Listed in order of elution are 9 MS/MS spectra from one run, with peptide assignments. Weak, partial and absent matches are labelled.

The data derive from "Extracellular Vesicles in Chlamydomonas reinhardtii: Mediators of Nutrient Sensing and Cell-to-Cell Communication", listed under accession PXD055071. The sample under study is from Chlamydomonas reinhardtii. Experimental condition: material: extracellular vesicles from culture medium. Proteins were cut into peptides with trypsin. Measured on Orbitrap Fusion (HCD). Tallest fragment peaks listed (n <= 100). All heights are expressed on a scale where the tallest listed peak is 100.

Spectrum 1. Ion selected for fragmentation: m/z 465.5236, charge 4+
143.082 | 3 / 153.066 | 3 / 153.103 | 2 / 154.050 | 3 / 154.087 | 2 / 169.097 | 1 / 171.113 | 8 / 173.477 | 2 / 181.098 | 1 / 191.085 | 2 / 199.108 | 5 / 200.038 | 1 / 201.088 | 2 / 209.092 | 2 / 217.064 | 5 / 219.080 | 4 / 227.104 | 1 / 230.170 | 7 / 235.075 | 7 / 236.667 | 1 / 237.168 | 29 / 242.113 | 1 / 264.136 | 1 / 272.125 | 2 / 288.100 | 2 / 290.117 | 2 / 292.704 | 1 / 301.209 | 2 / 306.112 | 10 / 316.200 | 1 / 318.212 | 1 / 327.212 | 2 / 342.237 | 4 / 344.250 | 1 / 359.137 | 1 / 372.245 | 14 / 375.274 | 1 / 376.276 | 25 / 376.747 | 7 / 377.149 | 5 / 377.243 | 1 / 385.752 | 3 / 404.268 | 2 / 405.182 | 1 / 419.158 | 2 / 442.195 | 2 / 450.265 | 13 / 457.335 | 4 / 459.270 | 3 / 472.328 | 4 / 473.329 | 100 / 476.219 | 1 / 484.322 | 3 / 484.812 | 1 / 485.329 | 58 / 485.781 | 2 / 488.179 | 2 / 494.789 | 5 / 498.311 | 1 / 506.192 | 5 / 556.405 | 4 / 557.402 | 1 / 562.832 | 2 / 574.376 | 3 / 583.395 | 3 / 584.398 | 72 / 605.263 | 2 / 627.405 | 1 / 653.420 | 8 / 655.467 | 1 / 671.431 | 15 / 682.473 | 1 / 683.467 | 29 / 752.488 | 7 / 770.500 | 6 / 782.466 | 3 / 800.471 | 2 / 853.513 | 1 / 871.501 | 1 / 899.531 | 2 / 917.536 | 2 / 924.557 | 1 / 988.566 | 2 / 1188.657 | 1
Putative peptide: (tmt)-AALVVSM(ox)AAEPTPK(tmt), probability 99%
Matched peaks: y(2) at 473.329; b(4) at 584.398; b(3) at 485.329; b(5) at 683.467; y(2)^2 at 237.168; y(1) at 376.276; y(4) at 671.431; b(2) at 372.245; int SM(ox)A at 306.112; y(4)-H2O at 653.420; int PT-CO at 171.113; b(6)-H2O at 752.488; int SM(ox) at 235.075; tag ion at 230.170; b(6) at 770.500; int SM(ox)-H2O at 217.064; int PT at 199.108; int SM(ox)AA at 377.149; a(4) at 556.405; int M(ox)A at 219.080; a(3) at 457.335; y(3) at 574.376; int AA at 143.082; y(5)-H2O at 782.466; b(8) at 988.566; b(1) at 301.209; b(7) at 917.536; int M(ox)AA at 290.117; int AE at 201.088; int M(ox)AAE at 419.158; int EP-H2O at 209.092; y(4)-H2O^2 at 327.212; b(7)-H2O at 899.531; y(5) at 800.471; int AAE at 272.125; int SM(ox)A-H2O at 288.100; int M(ox)A-CO at 191.085; a(2) at 344.250; y(6) at 871.501; b(10) at 1188.657; int PT-H2O at 181.098; int VSM(ox)A at 405.182; int EP at 227.104; a(5) at 655.467

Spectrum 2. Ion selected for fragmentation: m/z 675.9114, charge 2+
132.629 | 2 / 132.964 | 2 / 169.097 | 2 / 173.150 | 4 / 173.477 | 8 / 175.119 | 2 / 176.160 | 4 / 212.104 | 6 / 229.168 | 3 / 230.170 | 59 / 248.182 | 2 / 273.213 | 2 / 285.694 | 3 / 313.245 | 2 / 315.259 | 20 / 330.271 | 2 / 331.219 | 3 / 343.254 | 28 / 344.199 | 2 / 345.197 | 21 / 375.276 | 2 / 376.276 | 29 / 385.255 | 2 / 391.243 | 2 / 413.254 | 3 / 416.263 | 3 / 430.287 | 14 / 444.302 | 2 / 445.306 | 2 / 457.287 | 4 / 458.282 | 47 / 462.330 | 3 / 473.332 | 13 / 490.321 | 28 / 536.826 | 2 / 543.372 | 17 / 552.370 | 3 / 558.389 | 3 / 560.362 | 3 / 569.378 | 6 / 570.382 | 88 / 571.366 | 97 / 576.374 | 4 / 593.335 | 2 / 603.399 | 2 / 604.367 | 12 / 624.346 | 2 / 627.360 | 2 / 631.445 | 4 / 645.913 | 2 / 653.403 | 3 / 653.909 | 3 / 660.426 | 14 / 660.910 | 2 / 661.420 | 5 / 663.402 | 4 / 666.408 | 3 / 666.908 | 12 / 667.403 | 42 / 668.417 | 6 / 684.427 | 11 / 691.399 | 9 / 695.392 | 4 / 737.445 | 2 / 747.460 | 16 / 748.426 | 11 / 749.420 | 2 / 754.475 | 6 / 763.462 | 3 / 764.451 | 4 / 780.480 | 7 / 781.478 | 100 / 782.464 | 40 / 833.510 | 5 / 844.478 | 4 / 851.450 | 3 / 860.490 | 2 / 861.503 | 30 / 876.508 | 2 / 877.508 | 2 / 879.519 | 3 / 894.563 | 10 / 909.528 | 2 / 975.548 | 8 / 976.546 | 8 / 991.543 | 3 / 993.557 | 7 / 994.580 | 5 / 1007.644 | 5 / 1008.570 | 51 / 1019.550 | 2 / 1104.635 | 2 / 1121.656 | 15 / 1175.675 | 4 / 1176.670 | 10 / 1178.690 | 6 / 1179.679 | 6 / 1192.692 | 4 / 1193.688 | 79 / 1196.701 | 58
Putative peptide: (tmt)-IFNSGINK(tmt), probability 99%
Matched peaks: tag ion at 230.170; y(7) at 1008.570; precursor-NH3^2 at 667.403; b(6) at 861.503; y(1) at 376.276; b(1) at 343.254; b(2) at 490.321; a(1) at 315.259; y(5) at 747.460; y(4) at 660.426; b(3) at 604.367; precursor-H2O^2 at 666.908; b(5) at 748.426; b(4) at 691.399; b(7) M+1 at 976.546; b(7) at 975.548; a(6) at 833.510; a(4) at 663.402; b(6)-NH3 at 844.478; a(3) at 576.374; a(2) at 462.330; y(7)-NH3 at 991.543; y(3) at 603.399
Further peaks fit a co-eluting peptide: (tmt)-DLLPNPPK(tmt) (2+, m/z 676.42): b(2) at 458.282; y(2) at 473.332; y(3) at 570.382; b(3) at 571.366; b(4) at 668.417; y(4) at 684.427; y(5) at 781.478; b(5) at 782.464; b(6) at 879.519; y(6) at 894.563; y(7) at 1007.644

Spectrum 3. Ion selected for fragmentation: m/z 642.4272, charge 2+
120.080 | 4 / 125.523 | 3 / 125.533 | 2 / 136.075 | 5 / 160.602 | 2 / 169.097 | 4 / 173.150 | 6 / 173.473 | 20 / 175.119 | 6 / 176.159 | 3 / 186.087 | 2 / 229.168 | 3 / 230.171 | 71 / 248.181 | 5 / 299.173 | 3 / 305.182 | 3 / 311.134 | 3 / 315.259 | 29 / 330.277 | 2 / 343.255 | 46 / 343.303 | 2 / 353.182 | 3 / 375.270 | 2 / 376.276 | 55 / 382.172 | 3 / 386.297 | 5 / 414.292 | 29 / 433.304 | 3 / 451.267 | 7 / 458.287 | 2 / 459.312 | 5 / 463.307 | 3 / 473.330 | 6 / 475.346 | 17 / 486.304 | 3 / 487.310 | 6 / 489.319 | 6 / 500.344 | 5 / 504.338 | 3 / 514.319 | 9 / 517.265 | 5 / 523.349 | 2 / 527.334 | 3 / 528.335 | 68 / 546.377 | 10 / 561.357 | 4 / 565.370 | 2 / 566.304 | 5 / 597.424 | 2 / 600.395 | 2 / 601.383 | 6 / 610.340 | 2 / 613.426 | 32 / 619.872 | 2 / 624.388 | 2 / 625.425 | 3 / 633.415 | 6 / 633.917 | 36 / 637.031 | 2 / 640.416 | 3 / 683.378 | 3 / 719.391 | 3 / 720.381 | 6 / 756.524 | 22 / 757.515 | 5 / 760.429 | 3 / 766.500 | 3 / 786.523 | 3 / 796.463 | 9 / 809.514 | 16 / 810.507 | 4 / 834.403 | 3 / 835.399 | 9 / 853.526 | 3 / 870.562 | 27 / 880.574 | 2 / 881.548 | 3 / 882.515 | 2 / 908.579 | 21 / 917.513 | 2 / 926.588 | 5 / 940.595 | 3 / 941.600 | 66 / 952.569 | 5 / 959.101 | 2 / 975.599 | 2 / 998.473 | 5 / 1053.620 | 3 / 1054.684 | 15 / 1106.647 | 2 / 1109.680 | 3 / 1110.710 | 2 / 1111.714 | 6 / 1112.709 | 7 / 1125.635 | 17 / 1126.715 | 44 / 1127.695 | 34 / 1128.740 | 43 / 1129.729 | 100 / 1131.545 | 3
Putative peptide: (tmt)-IANLPAVK(tmt), probability 60%
Matched peaks: tag ion at 230.171; b(3) at 528.335; y(7) at 941.600; y(1) at 376.276; b(1) at 343.255; precursor-NH3^2 at 633.917; b(2) at 414.292; a(1) at 315.259; y(6) at 870.562; y(5) at 756.524; b(7) at 908.579; y(2) at 475.346; b(6) at 809.514; y(3) at 546.377; precursor-H2O^2 at 633.415; a(3) at 500.344; a(2) at 386.297; int PA at 169.097; y(4)-H2O at 625.425; int ANL at 299.173; int AN at 186.087; b(4)-NH3 at 624.388

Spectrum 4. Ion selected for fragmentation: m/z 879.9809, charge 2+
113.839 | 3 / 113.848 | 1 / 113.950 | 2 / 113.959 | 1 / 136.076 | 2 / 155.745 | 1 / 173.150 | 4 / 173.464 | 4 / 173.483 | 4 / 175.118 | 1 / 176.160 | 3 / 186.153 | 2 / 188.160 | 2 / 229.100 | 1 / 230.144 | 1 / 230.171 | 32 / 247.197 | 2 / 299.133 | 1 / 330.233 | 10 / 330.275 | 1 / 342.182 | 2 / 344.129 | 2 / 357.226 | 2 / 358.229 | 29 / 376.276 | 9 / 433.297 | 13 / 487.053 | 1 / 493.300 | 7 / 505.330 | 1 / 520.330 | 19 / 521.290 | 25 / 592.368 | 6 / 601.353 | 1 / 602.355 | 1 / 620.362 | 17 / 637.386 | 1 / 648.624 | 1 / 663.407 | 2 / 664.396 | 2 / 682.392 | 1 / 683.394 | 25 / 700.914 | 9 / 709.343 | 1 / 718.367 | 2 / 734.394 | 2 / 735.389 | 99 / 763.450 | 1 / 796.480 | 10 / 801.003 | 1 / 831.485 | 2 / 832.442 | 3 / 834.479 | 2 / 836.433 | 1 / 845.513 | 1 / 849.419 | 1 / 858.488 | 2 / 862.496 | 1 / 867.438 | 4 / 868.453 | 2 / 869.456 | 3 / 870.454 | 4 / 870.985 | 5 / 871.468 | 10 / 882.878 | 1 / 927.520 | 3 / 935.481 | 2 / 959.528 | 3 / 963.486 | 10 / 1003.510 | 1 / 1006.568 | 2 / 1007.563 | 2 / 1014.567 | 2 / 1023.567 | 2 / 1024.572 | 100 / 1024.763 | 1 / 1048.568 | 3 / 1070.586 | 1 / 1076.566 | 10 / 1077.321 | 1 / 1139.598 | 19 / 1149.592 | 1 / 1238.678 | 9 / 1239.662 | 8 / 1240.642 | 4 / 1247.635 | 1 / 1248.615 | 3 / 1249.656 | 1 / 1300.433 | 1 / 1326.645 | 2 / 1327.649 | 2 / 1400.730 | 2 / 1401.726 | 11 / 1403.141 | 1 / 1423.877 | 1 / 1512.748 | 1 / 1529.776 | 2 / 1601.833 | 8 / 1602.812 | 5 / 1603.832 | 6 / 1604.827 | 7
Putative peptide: (tmt)-QYVDPMIYSGK(tmt), probability 99%
Matched peaks: y(7) at 1024.572; b(4) at 735.389; tag ion at 230.171; b(1) at 358.229; y(4) at 683.394; b(2) at 521.290; y(3) at 520.330; y(8) at 1139.598; b(3) at 620.362; y(2) at 433.297; y(10) at 1401.726; b(7) at 1076.566; y(5) at 796.480; b(6) at 963.486; precursor-NH3^2 at 871.468; a(1) at 330.233; y(9) at 1238.678; y(1) at 376.276; a(2) at 493.300; a(3) at 592.368; y(6) at 927.520; a(7) at 1048.568; b(5) at 832.442; b(4)-NH3 at 718.367; a(6) at 935.481; int PMI at 342.182; y(7)-H2O M+1 at 1007.563; imm(Y) at 136.076; int DPM at 344.129; y(7)-H2O at 1006.568; int PM at 229.100; b(3)-H2O at 602.355

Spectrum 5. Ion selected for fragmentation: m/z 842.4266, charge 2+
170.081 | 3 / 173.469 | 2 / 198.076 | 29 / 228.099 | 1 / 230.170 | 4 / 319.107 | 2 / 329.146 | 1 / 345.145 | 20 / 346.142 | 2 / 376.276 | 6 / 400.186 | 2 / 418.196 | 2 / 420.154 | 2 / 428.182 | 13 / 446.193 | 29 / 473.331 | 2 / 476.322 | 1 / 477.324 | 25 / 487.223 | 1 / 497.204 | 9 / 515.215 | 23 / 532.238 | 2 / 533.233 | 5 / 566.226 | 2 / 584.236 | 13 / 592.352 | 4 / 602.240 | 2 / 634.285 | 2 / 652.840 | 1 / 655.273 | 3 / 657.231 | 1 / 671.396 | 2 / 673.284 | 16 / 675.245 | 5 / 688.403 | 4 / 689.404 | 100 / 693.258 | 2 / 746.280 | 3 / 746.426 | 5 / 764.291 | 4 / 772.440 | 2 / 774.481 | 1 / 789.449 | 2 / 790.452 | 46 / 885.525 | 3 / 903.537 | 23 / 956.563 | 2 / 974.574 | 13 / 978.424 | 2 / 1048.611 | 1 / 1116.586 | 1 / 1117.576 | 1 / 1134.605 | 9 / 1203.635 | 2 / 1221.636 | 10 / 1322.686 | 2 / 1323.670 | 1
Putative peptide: no reliable match

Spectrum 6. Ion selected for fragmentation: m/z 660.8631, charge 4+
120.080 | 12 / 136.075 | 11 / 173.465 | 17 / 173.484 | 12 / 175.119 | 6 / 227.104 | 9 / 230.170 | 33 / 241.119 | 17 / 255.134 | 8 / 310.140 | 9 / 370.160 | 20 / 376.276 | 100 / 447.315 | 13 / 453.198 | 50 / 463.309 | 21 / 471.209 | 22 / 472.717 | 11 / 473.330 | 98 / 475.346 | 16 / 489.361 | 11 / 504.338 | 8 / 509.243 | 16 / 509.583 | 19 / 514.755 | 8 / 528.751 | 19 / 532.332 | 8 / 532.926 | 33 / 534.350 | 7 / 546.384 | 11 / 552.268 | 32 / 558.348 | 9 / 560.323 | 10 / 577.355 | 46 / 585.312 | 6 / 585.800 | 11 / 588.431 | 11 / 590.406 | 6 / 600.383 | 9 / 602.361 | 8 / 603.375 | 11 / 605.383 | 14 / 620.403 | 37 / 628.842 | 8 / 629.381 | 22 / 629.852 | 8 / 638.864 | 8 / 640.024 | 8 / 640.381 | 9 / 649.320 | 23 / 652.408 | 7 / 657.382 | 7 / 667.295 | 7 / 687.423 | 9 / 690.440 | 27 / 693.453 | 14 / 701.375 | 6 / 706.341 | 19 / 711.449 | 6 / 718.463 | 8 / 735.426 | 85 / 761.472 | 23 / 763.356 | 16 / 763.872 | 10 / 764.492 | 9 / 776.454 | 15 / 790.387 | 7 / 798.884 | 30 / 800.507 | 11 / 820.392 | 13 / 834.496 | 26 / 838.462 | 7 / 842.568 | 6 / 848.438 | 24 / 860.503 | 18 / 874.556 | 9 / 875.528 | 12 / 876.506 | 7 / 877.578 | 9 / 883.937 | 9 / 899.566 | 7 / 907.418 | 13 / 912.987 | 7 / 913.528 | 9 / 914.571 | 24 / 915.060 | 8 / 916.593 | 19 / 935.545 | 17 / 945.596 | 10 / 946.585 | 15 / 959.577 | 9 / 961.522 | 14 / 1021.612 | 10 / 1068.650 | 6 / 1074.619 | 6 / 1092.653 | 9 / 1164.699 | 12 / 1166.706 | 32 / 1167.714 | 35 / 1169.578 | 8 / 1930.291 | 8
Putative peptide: (tmt)-DHDQM(ox)ALIQNNAVALALNSK(tmt), probability 99%
Matched peaks: y(1) at 376.276; y(3) at 577.355; tag ion at 230.170; b(12)^2 at 798.884; y(4) at 690.440; y(5) at 761.472; b(9)^2 at 649.320; y(2) at 463.309; b(7)^2 at 528.751; b(10)^2 at 706.341; b(11)^2 at 763.356; y(3)-NH3 at 560.323; y(7) at 945.596; y(6) at 874.556; b(14)^2 at 883.937; y(9)^2 at 558.348; b(8) at 1169.578; y(15)-NH3^2 at 876.506; b(12)-NH3^2 at 790.387

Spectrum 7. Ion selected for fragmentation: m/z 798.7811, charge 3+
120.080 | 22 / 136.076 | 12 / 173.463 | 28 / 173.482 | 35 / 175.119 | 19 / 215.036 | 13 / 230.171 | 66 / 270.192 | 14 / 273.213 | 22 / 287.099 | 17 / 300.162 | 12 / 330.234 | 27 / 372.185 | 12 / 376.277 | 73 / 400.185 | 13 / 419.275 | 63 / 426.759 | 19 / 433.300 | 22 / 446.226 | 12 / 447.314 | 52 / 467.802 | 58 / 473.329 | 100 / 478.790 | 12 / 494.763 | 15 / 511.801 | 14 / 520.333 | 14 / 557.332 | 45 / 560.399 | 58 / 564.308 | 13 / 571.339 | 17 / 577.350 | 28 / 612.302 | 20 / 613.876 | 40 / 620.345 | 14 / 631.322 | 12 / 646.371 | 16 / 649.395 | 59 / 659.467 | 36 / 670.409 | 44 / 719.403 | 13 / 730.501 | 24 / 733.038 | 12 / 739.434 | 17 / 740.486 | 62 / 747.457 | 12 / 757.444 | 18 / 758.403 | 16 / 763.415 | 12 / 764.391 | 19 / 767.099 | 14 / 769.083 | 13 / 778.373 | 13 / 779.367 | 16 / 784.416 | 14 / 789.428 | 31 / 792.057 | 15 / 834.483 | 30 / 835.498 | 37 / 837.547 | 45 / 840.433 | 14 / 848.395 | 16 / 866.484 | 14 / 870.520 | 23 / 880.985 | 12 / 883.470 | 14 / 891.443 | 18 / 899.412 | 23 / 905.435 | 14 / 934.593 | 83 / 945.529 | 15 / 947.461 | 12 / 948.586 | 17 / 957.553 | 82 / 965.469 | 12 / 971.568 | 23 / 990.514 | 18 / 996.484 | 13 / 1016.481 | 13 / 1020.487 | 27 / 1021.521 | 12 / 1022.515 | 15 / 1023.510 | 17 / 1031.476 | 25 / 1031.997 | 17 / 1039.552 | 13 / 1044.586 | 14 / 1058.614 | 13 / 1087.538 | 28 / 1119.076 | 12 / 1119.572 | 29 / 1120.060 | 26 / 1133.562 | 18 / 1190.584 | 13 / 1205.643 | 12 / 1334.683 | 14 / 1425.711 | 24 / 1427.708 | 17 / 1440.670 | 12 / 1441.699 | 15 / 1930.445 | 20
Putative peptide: (tmt)-GGNLVSLTSFEENSAVIAK(tmt), probability 99%
Matched peaks: y(1) at 376.277; tag ion at 230.171; y(3) at 560.399; y(2) at 447.314; b(5) at 670.409; y(4) at 659.467; y(4)^2 at 330.234; y(5) at 730.501; b(8) at 971.568; b(7) at 870.520; imm(F) at 120.080; b(6) at 757.444; b(6)-H2O at 739.434; b(4) at 571.339; b(9) at 1058.614

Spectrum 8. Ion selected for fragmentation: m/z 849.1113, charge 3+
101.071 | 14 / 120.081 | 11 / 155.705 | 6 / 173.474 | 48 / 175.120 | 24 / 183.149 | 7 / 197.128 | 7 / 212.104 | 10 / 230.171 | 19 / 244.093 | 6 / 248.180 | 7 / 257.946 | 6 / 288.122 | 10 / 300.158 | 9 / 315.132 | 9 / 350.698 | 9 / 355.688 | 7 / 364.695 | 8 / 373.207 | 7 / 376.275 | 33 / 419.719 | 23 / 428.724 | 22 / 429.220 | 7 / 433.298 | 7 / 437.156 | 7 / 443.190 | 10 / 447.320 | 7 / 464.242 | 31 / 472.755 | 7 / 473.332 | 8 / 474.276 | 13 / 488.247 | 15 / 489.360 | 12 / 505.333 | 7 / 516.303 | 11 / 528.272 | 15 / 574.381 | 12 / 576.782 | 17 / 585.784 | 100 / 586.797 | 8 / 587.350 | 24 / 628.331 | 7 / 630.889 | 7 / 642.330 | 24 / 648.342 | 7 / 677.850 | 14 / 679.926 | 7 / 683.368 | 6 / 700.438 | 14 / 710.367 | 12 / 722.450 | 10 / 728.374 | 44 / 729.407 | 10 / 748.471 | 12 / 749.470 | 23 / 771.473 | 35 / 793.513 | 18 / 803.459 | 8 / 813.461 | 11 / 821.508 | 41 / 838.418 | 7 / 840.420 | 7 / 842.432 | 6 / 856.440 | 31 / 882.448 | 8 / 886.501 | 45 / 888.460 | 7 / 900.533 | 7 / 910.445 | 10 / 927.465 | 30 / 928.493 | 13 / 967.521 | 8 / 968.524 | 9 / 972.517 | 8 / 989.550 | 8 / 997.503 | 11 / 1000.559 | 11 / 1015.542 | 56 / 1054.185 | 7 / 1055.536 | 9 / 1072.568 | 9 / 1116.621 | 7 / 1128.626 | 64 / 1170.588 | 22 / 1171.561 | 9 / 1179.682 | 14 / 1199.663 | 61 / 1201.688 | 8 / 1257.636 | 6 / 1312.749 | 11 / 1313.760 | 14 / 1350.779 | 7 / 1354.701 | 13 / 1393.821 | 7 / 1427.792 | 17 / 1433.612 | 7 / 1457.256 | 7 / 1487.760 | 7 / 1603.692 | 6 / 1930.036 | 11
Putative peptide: not identified

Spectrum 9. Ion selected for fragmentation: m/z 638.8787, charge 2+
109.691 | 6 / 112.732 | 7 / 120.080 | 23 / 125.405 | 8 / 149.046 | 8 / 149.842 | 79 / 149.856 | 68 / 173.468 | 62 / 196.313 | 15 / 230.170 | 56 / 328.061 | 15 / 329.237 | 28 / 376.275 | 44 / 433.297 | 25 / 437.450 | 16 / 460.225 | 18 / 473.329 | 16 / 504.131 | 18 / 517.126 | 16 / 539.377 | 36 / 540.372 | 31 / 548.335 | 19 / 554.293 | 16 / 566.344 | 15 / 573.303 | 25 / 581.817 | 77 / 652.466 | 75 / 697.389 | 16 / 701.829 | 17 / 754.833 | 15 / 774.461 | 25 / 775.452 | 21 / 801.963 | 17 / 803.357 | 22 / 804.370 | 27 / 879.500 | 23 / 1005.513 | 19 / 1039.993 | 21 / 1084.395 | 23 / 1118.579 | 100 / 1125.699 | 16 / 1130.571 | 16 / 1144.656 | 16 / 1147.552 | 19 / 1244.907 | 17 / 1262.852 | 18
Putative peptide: unassigned